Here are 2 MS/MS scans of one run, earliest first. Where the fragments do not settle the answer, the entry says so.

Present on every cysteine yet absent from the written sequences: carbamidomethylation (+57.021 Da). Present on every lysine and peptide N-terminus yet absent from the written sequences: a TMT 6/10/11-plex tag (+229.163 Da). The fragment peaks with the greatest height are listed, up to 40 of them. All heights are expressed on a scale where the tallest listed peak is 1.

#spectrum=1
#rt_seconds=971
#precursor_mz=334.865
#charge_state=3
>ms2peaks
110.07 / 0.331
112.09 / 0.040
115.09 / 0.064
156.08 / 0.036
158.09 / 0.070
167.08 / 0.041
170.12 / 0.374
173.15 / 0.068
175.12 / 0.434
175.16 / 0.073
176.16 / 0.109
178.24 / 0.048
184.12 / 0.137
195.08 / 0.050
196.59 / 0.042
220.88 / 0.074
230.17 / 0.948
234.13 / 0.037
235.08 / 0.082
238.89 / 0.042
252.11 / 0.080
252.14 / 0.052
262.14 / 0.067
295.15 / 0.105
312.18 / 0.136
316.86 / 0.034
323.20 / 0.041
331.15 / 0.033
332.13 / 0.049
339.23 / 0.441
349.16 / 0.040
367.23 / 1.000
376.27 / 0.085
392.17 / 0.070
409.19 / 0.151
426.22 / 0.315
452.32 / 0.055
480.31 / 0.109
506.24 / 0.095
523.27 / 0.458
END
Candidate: unidentified
Precursor neutral mass: 1001.573 Da

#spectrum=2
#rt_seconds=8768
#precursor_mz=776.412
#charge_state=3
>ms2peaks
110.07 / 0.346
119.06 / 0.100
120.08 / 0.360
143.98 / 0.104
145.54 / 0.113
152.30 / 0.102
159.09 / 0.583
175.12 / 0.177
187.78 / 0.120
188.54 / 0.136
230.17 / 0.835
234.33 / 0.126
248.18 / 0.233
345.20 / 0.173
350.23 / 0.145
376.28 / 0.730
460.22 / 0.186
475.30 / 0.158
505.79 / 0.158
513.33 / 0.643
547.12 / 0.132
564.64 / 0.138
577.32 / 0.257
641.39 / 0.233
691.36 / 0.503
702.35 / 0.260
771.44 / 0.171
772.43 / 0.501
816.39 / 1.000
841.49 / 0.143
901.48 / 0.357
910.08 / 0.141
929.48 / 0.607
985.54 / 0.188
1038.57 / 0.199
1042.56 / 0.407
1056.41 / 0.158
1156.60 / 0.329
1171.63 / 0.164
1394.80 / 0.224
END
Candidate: unidentified
Precursor neutral mass: 2326.214 Da

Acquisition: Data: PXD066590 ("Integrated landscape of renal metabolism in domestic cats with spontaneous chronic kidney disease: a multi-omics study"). Taxonomy: Felis catus. The sample: material: kidney cortex. Peptides were produced with trypsin as the protease. Recorded on Orbitrap Fusion Lumos.